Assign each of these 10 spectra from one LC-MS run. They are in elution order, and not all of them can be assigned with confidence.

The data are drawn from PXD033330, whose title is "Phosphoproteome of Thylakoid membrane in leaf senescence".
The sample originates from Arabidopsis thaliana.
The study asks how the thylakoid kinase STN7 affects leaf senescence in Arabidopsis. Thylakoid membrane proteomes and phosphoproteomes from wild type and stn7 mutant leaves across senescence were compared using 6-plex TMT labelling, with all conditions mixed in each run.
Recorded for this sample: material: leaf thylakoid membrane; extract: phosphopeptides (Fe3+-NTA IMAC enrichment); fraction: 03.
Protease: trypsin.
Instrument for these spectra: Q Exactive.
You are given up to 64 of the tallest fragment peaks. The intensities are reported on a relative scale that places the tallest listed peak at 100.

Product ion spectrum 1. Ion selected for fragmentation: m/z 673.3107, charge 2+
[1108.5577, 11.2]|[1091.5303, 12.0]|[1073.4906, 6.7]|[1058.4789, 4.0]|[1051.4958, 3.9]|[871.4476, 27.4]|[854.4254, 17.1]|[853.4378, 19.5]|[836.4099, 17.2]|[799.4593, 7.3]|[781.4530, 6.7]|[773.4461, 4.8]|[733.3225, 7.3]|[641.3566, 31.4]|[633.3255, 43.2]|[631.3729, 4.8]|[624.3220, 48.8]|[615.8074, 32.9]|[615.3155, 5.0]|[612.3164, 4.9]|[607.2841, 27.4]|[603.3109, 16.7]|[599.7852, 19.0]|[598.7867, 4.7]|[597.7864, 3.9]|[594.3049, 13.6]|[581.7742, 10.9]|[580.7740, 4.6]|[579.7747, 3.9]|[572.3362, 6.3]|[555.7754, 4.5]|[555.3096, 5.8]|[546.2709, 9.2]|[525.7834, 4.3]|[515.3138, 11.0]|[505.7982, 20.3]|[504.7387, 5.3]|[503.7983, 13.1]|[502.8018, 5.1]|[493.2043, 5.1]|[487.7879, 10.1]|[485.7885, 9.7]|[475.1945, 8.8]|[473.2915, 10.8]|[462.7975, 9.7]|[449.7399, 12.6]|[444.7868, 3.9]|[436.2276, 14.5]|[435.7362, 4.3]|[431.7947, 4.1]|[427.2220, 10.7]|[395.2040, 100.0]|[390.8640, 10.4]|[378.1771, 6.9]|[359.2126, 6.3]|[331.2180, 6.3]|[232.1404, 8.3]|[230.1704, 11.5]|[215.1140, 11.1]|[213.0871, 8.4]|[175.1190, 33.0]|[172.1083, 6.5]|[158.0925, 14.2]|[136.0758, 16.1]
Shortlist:
1. (+229.16)-ERGS(+79.97)PDYGR (prob. 0.99)
Calculated monoisotopic mass: 1344.6026 Da
Share of listed intensity explained: 47%
Fragment matches: y3 395.2040, parent-H3PO4 2+ 624.3220, y1 175.1190, b4-H3PO4 641.3566, y5 607.2841, b6-H3PO4 853.4378, imm(Y) 136.0758, y1-NH3 158.0925, whole tag 230.1704, y2-NH3 215.1140, b2 515.3138, b6-H3PO4 2+ 427.2220, internal PD 213.0871, y2 232.1404, y7-H3PO4 733.3225, y3-NH3 378.1771, b3 572.3362, b1 359.2126, a1 331.2180, b3-NH3 555.3096, y4-NH3 493.2043

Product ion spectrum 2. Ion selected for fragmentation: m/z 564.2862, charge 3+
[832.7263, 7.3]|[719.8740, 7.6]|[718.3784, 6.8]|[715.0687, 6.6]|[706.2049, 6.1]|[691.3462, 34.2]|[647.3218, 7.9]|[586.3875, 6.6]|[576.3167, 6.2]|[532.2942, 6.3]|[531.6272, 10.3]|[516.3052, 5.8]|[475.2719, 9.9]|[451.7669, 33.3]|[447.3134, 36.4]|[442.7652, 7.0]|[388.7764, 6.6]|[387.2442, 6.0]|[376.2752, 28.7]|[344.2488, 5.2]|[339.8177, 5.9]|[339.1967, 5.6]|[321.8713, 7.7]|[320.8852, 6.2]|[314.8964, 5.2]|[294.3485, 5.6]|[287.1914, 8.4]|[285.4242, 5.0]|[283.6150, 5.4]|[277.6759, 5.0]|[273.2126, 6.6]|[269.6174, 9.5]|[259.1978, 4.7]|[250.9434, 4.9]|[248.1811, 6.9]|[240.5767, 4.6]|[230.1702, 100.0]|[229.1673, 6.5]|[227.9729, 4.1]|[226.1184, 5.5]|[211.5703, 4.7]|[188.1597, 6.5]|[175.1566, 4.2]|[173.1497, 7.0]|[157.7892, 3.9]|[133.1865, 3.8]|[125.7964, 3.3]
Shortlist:
1. (+229.16)-GSTTDES(+79.97)TRAK(+229.16) (prob. 0.75)
2. (+229.16)-GSTTDEST(+79.97)RAK(+229.16) (prob. 0.25)
Fragment matches (best match): whole tag 230.1702, y2 447.3134, b5 691.3462, y6-H3PO4 2+ 451.7669, y1 376.2752, parent-H3PO4 3+ 531.6272, b3 475.2719, b1 287.1914, y3-NH3 586.3875, b4 576.3167, y5-H3PO4 2+ 387.2442, a1 259.1978

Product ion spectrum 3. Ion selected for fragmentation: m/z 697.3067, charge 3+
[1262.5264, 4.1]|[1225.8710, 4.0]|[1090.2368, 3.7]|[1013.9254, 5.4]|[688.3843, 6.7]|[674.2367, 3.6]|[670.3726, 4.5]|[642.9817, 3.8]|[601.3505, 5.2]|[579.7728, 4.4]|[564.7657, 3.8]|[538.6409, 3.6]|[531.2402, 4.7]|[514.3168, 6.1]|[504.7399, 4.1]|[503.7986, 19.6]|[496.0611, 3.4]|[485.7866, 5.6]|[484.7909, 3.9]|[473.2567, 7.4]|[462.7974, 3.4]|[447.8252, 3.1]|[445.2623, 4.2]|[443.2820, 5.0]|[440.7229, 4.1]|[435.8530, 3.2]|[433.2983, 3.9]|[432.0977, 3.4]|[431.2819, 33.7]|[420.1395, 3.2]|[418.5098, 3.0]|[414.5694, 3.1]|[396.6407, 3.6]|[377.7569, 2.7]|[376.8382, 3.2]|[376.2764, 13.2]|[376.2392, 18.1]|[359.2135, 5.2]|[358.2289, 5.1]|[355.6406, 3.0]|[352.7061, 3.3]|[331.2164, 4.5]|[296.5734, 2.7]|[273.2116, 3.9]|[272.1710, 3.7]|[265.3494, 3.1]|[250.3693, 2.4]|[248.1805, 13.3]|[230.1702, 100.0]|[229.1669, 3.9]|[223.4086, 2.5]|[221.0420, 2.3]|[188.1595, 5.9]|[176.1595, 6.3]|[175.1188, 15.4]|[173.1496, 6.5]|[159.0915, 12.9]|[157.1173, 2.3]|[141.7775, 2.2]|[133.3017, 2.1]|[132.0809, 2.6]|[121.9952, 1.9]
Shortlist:
1. (+229.16)-AAAASSWSDNSGTESS(+79.97)PR (prob. 0.35)
2. (+229.16)-AAAASSWSDNSGTES(+79.97)SPR (prob. 0.15)
3. (+229.16)-AAAASSWSDNSGT(+79.97)ESSPR (prob. 0.15)
4. (+229.16)-AAAASSWSDNS(+79.97)GTESSPR (prob. 0.15)
Fragment matches (best match): whole tag 230.1702, y1 175.1188, imm(W) 159.0915, b6 688.3843, b4 514.3168, b5 601.3505, b3 443.2820, b6-H2O 670.3726, a1 273.2116, y2 272.1710

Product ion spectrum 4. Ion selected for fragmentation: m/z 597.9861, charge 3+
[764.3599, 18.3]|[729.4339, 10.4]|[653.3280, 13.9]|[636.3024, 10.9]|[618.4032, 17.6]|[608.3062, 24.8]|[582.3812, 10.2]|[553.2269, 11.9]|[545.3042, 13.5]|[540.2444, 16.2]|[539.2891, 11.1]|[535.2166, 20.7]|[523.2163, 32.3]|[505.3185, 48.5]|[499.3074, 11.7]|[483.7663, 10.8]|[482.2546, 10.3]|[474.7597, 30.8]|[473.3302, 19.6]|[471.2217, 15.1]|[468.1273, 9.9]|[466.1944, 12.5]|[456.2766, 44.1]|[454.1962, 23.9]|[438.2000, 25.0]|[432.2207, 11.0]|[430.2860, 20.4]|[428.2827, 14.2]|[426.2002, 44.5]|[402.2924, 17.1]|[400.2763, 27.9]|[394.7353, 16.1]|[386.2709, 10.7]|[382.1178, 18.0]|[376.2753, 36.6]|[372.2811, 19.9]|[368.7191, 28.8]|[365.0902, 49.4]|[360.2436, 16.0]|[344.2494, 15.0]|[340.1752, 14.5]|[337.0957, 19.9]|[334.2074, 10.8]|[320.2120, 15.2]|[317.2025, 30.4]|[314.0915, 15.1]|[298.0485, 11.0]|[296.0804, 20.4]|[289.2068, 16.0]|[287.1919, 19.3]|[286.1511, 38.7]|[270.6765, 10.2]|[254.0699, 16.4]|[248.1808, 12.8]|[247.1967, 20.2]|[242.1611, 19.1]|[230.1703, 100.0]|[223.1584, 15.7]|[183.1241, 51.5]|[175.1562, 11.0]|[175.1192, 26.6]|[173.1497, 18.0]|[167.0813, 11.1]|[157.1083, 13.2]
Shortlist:
1. (+229.16)-RSPPS(+79.97)PDQIEK(+229.16) (prob. 0.98)
Calculated monoisotopic mass: 1790.9334 Da
Share of listed intensity explained: 25%
Fragment matches: whole tag 230.1703, y2 505.3185, b2-NH3 456.2766, y1 376.2753, b7-H3PO4 2+ 474.7597, b5-H3PO4 2+ 368.7191, y3 618.4032, b4 2+ 334.2074, b1 386.2709, y4-NH3 729.4339

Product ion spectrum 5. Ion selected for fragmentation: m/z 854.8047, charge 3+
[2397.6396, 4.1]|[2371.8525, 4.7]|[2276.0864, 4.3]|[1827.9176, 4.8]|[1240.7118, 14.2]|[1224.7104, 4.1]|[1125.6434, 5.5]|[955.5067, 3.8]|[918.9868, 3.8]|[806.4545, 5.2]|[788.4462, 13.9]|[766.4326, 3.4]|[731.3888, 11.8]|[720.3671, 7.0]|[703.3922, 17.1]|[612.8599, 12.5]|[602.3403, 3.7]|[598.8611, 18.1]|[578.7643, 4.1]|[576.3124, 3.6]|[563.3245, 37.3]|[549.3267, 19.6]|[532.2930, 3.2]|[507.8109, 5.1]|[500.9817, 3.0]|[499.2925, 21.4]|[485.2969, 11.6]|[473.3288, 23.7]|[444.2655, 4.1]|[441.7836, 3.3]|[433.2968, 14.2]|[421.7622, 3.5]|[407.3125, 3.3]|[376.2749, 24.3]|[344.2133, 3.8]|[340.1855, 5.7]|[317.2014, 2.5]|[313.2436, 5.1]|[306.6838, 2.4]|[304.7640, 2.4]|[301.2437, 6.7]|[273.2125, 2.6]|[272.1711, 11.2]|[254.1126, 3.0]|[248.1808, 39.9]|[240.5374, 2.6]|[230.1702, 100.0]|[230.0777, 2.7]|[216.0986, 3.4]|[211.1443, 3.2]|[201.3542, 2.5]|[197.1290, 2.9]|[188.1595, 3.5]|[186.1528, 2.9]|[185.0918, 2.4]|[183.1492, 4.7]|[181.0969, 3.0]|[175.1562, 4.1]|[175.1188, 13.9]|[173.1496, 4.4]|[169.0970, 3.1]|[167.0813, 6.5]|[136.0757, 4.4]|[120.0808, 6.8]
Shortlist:
1. (+229.16)-K(+229.16)PVY(+79.97)VVHSPPNTDVDK(+229.16) (prob. 0.90)
Calculated monoisotopic mass: 2561.3863 Da
Share of listed intensity explained: 32%
Fragment matches: whole tag 230.1702, b5 2+ 563.3245, y1 376.2749, b6 2+ 612.8599, b5 1125.6434, imm(Y) 136.0757, b6 1224.7104

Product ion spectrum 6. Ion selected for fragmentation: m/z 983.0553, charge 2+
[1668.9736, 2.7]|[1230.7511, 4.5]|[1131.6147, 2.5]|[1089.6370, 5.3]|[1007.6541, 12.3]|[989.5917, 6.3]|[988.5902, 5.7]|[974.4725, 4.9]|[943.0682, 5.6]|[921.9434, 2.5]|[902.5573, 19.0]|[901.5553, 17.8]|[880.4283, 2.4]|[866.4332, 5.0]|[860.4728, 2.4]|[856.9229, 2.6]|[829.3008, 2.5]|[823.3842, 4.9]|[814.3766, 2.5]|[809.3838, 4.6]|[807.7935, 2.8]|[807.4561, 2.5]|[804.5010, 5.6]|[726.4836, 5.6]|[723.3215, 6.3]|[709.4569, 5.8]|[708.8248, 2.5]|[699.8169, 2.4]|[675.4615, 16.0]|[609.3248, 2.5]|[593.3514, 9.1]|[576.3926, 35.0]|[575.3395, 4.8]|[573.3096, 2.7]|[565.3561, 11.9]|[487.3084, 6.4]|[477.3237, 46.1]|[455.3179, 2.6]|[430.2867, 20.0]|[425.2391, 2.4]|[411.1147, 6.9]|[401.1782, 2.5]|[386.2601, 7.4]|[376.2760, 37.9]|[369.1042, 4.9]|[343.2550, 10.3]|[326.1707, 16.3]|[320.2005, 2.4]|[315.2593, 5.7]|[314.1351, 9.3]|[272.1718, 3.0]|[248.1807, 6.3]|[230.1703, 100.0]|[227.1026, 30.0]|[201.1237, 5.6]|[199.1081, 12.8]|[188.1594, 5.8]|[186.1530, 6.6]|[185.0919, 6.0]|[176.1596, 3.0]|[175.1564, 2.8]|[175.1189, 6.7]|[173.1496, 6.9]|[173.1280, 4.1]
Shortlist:
1. (+229.16)-LSYPTS(+79.97)PALPK(+229.16)PR (prob. 0.70)
2. (+229.16)-LSYPT(+79.97)SPALPK(+229.16)PR (prob. 0.25)
Fragment matches (best match): whole tag 230.1703, b2 430.2867, y7 1007.6541, a3 565.3561, b1 343.2550, b3 593.3514, y1 175.1189, y4-NH3 709.4569, a1 315.2593, y4 726.4836, b3-H2O 575.3395, y2 272.1718, b6-H3PO4 860.4728

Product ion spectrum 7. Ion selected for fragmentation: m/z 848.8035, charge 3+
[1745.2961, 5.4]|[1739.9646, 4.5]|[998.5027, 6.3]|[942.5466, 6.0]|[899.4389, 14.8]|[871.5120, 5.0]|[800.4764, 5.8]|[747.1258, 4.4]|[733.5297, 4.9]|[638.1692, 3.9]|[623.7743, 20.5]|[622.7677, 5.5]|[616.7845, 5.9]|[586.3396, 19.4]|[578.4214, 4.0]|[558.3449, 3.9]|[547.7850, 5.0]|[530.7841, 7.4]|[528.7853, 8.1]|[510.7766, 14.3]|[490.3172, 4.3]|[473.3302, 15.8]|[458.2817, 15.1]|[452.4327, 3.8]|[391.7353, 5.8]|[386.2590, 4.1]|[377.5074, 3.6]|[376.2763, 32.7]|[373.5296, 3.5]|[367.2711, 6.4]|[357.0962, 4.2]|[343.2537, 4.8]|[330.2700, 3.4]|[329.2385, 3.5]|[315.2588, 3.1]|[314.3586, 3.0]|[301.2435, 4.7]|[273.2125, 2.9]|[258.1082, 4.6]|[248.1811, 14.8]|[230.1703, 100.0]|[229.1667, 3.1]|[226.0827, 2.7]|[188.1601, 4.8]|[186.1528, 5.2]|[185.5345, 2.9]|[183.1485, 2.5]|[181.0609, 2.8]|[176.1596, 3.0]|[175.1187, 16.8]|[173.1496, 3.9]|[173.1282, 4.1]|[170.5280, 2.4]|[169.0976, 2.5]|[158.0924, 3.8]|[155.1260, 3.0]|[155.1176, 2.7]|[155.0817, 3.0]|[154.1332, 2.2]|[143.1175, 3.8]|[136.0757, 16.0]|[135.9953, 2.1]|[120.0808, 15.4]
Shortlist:
1. (+229.16)-VEQITAALQTGTS(+79.97)SDK(+229.16)K(+229.16) (prob. 0.30)
2. (+229.16)-VEQITAALQTGTSS(+79.97)DK(+229.16)K(+229.16) (prob. 0.25)
3. (+229.16)-VEQITAALQTGT(+79.97)SSDK(+229.16)K(+229.16) (prob. 0.25)
4. (+229.16)-VEQITAALQT(+79.97)GTSSDK(+229.16)K(+229.16) (prob. 0.20)
Fragment matches (best match): whole tag 230.1703, y1 376.2763, b3 586.3396, b2 458.2817, y2 2+ 367.2711, b7 942.5466, b5 800.4764, b6 871.5120, y2 733.5297, a1 301.2435, a3 558.3449, b1 329.2385

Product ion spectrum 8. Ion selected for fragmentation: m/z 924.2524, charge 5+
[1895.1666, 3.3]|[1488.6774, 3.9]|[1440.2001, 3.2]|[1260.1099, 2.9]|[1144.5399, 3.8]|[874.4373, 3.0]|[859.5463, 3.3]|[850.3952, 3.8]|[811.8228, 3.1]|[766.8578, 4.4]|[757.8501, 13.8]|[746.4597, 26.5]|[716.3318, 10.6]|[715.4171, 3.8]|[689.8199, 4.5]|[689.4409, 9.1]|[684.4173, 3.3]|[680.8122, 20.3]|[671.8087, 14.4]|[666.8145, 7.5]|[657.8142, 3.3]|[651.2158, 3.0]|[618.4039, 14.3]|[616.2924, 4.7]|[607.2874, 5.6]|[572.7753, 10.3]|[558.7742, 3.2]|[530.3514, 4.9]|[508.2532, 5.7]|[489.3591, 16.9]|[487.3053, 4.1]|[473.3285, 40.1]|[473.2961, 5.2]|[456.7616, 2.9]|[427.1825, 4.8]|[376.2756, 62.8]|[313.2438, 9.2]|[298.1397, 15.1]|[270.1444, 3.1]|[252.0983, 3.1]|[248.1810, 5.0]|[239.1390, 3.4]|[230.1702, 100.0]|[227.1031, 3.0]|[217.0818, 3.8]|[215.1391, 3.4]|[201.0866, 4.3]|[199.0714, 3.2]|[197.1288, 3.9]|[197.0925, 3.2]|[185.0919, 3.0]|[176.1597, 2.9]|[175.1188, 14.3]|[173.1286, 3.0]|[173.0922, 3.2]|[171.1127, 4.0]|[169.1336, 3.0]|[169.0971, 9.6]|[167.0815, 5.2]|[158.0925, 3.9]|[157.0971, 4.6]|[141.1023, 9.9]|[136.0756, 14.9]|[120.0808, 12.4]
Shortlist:
1. (+229.16)-RDTAGSES(+79.97)ESEATPSPAEESGSGEDK(+229.16)EVEISAIGAEIK(+229.16) (prob. 0.55)
2. (+229.16)-RDTAGS(+79.97)ESESEATPSPAEESGSGEDK(+229.16)EVEISAIGAEIK(+229.16) (prob. 0.30)
3. (+229.16)-RDT(+79.97)AGSESESEATPSPAEESGSGEDK(+229.16)EVEISAIGAEIK(+229.16) (prob. 0.05)
Fragment matches (best match): whole tag 230.1702, y1 376.2756, y5 746.4597, b11-H3PO4 2+ 680.8122, y2 489.3591, internal PAE 298.1397, y3 618.4039, b12-H3PO4 2+ 716.3318, b9-H3PO4 2+ 572.7753, y4 689.4409, b8-H3PO4 2+ 508.2532, internal PAEE 427.1825, b10-H3PO4 2+ 616.2924, b13-H3PO4 2+ 766.8578, b9-H3PO4 1144.5399, internal K(+229.16)EVE 715.4171, y6 859.5463, internal ATP 270.1444

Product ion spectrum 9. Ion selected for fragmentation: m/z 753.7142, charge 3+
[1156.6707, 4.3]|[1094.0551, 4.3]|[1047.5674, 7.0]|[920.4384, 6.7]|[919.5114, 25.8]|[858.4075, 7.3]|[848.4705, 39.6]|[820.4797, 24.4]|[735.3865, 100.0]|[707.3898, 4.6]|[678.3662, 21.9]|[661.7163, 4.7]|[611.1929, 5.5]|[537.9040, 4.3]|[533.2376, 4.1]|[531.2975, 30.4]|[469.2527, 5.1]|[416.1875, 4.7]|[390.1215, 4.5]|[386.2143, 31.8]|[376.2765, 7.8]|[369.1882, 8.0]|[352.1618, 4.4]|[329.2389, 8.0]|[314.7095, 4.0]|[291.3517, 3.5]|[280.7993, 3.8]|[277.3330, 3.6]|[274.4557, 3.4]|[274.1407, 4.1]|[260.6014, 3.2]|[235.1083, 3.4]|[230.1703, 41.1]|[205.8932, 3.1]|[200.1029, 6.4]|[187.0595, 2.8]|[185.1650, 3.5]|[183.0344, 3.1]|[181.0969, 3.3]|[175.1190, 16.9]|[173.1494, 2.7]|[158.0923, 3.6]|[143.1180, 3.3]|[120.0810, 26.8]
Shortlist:
1. (+229.16)-VSDFGLAQLVSASSTT(+79.97)PNR (prob. 0.85)
Calculated monoisotopic mass: 2258.1147 Da
Share of listed intensity explained: 78%
Fragment matches: b5 735.3865, whole tag 230.1703, b6 848.4705, y3 386.2143, b3 531.2975, imm(F) 120.0810, b7 919.5114, a6 820.4797, b4 678.3662, y1 175.1190, y3-NH3 369.1882, b1 329.2389, b8 1047.5674, internal AQ 200.1029, y4-H3PO4 469.2527, a5 707.3898, y1-NH3 158.0923

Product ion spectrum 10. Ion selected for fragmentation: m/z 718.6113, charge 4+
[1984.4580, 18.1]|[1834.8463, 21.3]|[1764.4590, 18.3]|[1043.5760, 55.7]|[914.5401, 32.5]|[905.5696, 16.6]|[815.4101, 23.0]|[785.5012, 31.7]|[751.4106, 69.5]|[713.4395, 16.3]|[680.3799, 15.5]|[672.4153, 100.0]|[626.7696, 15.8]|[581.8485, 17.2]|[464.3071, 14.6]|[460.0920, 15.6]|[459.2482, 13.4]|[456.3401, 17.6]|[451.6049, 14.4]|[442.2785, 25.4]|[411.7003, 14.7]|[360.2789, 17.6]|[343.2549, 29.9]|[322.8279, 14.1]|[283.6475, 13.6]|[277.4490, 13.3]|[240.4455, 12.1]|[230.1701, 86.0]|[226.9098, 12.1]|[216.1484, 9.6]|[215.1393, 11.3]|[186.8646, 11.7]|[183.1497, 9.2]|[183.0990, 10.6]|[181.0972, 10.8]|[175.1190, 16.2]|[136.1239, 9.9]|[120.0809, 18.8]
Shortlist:
1. (+229.16)-LISELEELEGENEENVPM(+15.99)EPGIR (prob. 0.90)
Calculated monoisotopic mass: 2870.4058 Da
Share of listed intensity explained: 56%
Fragment matches: b4 672.4153, whole tag 230.1701, y7-CH4SO 751.4106, b7 1043.5760, b6 914.5401, b5 785.5012, b1 343.2549, y4 442.2785, y7 815.4101, b2 456.3401, y1 175.1190